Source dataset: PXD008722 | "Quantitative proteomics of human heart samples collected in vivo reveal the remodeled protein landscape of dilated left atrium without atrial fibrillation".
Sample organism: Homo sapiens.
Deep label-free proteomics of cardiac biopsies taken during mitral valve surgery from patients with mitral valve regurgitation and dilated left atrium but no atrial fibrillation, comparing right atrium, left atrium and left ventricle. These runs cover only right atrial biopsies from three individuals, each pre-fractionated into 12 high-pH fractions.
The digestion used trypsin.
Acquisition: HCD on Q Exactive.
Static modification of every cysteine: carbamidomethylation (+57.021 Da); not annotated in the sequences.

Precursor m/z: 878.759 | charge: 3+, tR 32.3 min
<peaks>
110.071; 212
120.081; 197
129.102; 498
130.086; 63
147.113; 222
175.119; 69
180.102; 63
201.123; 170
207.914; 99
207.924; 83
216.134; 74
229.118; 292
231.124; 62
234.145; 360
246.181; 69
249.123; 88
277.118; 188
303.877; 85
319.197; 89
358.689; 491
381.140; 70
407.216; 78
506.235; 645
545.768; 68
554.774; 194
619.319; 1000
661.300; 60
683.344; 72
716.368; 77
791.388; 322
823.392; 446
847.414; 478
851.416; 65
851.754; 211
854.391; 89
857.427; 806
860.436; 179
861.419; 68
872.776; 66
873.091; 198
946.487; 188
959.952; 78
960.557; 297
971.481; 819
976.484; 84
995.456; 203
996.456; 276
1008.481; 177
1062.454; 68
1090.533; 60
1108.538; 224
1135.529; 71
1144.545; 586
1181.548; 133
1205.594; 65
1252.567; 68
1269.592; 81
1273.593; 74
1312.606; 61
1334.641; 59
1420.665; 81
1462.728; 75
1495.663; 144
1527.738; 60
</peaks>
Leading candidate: RSFDIPPPPM[+15.9949]DEKHPYYNSISK (confidence 90%)
Mods: oxidation on M10 | Elemental formula: C119H176N30O36S | Calculated mass: 2633.2584 Da | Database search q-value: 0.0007 | Protein: Phosphoglycerate mutase 2 (PGAM2, P15259) | Species: Homo sapiens | Neutral mass: 2633.255 Da | Stretches of unproven order: R1-D4, P8-D11, E12-K13, P15-I20
Peaks accounted for: 147.113 (y1) | 234.145 (y2) | 971.481 (y8) | 1108.538 (y9) | 554.774 (y9++) | 683.344 (y11++) | 959.952 (y16++) | 1008.481 (y17++) | 506.235 (b4) | 619.319 (b5) | 716.368 (b6) | 358.689 (b6++) | 407.216 (b7++) | 1269.592 (b11) | 129.102 (y1-H2O) | 130.086 (y1-NH3) | 216.134 (y2-H2O) | 1090.533 (y9-H2O) | 545.768 (y9-H2O++) | 854.391 (y14-NH3++) | 976.484 (y17-CH4SO++) | 1205.594 (b11-CH4SO) | 1252.567 (b11-NH3) | 1334.641 (b12-CH4SO) | 1462.728 (b13-CH4SO) | 823.392 (b14-H2O++) | 1135.529 (b19-H2O++) | 857.427 (p-CH4SO+++) | 873.091 (p-NH3+++) | 201.123 (internal SI) | 229.118 (internal DI) | 110.071 (imm. H) | 120.081 (imm. F)